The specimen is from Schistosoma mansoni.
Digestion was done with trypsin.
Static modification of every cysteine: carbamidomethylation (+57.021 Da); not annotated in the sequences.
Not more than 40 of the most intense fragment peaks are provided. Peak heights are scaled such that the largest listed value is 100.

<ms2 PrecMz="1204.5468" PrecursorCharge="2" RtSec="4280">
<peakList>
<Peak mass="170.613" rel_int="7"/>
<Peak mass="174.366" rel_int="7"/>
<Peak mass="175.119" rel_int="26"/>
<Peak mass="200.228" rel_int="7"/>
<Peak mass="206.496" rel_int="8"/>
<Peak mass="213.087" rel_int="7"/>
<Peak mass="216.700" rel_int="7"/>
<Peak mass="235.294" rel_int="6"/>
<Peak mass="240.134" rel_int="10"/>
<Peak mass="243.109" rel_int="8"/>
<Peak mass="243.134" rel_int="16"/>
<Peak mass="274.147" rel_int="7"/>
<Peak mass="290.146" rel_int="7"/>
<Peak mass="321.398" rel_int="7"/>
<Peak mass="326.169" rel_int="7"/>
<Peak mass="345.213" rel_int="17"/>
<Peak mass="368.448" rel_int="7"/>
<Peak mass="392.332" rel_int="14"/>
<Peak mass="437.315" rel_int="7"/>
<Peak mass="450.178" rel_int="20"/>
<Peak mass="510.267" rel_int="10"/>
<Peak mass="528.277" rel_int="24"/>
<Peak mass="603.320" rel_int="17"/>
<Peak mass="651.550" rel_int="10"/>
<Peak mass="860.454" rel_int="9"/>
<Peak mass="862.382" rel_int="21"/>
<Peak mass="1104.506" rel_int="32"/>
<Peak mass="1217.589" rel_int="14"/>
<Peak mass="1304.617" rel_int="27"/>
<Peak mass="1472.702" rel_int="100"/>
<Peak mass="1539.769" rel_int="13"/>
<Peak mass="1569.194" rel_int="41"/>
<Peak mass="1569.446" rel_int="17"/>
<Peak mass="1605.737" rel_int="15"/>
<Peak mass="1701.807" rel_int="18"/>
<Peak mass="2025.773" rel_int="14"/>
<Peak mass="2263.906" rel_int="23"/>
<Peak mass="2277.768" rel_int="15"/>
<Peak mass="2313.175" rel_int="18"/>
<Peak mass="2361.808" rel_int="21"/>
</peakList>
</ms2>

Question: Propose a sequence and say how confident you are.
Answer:
- IEWDYDNPASLLENGQICDR, near certain

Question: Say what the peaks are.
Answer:
175.119,y1
290.146,y2
450.178,y3
862.382,y7
1104.506,y9
1217.589,y10
1304.617,y11
1472.702,y13
1701.807,y15
243.134,b2